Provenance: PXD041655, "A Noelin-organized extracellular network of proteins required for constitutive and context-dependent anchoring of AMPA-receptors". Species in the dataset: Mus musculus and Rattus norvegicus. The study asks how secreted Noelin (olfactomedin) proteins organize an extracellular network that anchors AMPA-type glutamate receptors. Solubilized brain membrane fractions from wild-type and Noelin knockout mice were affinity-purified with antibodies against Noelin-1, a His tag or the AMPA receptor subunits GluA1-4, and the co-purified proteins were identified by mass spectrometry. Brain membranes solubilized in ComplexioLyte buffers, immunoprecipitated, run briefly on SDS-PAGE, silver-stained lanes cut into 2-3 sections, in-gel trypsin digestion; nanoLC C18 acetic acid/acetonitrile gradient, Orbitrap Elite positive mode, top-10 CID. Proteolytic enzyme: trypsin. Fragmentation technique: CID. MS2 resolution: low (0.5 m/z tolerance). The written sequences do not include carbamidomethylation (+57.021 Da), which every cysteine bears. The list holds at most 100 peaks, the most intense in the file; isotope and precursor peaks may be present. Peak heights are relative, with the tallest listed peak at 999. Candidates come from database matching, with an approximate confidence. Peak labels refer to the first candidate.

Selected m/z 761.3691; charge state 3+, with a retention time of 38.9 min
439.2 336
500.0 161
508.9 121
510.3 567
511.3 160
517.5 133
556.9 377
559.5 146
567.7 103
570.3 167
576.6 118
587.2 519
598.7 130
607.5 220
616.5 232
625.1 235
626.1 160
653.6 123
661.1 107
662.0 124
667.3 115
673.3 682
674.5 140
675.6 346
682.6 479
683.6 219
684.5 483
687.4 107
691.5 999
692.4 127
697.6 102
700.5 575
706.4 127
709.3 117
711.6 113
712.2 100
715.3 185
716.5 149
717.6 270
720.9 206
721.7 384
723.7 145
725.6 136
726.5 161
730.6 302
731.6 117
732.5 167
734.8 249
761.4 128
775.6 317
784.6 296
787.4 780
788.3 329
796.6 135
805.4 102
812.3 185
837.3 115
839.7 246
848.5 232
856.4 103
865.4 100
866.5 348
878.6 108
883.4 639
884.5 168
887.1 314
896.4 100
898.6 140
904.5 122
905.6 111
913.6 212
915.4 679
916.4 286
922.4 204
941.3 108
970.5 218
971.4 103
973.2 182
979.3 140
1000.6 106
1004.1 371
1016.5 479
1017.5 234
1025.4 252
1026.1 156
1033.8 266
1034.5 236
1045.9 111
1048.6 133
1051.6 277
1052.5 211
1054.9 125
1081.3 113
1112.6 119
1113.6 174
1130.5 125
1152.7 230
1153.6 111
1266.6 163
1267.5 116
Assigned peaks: 439.2 y3 +TYR | 510.3 y4 +A | 673.3 y5 +Y | 787.4 y6 +N | 915.4 y7 +Q | 1016.5 y8 +T | 1130.5 y9 +N | 616.5 y10^2 +T | 700.5 y12^2 +PA | 784.6 y14^2 +PA | 848.5 y15^2 +K | 979.3 y17^2 +NF | 587.2 b5 | 715.3 b6 +K | 812.3 b7 +P | 883.4 b8 +A | 1152.7 b11 +PAT | 1266.6 b12 +N | 684.5 b13^2 +T | 805.4 b15^2 +QN | 887.1 b16^2 +Y | 973.2 b18^2 +AT | 865.4 b8-H2O | 922.4 b17^2 or y16^2 | 511.3 y4+i | 788.3 y6+i | 884.5 b8+i | 916.4 y7+i | 1017.5 y8+i | 1153.6 b11+i | 1267.5 b12+i
Possible identities:
* NT(-18.01)QNFKPAPATNTQNYATYR, probability 75%
* another sequence or form, probability 25%
Precursor neutral mass: 2281.085 Da